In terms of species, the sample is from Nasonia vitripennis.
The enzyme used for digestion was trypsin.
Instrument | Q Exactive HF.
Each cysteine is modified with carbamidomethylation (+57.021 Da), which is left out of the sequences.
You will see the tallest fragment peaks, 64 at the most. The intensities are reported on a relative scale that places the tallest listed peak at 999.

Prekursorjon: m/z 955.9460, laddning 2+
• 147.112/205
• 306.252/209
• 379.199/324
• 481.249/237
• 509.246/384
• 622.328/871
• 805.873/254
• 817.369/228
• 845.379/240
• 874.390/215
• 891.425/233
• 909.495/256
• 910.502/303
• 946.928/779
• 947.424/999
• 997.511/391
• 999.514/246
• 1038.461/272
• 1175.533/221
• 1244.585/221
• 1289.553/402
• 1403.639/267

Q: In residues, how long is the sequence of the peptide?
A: It contains 16 residues.

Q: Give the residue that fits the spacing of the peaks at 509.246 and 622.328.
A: A difference of 113.082 is observed; it matches leucine or isoleucine (L/I), residue mass 113.084.

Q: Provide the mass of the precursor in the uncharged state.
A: In daltons, 1909.877, from (m/z − 1.00728) × 2.

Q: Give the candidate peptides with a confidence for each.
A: GKDAHLNHEELCQTMK (99%)

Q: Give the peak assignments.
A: 947.424 = parent-NH3++, 622.328 = b6, 946.928 = parent-H2O++, 1289.553 = y10, 509.246 = b5, 379.199 = y3, 1038.461 = y8, 805.873 = y13++, 481.249 = a5, 817.369 = b14++, 1175.533 = y9, 1244.585 = b11, 874.390 = b15-NH3++, 147.112 = y1

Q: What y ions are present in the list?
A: y1, y3, y8, y9, y10 and y13.

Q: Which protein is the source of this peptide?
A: Uncharacterized protein (A0A7M7Q0J5), residues 64 to 79.